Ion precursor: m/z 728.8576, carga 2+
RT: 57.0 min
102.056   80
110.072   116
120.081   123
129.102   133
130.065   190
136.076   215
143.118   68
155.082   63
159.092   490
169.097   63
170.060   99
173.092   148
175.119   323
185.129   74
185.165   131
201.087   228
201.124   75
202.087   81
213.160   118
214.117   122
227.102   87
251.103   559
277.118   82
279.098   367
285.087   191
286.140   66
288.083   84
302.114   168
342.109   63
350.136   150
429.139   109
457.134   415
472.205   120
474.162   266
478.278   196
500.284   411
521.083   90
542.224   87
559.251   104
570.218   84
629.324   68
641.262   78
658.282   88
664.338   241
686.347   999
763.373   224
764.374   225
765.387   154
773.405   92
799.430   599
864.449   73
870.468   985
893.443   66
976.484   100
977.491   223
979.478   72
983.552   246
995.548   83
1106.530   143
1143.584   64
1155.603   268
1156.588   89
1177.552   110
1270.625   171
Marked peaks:
Imm-E 102.056
Imm-W 159.092
y1 175.119
int. IA 185.129
int. EP 227.102
int. GDI 286.140
int. DGD 288.083
b2 302.114
b4 474.162
y4 500.284
y5 629.324
b6 658.282
y6 686.347
y7 799.430
y8 870.468
y9 983.552
y11 1155.603
y12 1270.625
Likeliest peptide: WDGDIAIGEPVER
Match confidence: near certain
Mods: none | Monoisotopic mass: 1455.6994 Da | Share of listed intensity explained: 45% | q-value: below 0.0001 | Protein's organism: Paracoccus denitrificans | Observed mass: 1455.701 Da | Order not shown by the fragments: G3-D4, P10-E12

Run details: Sample from Paracoccus denitrificans SD1. Conditions of this sample: material: cells. Proteins were cut into peptides with trypsin. Note that the data were acquired on Orbitrap Exploris 480 with HCD fragmentation.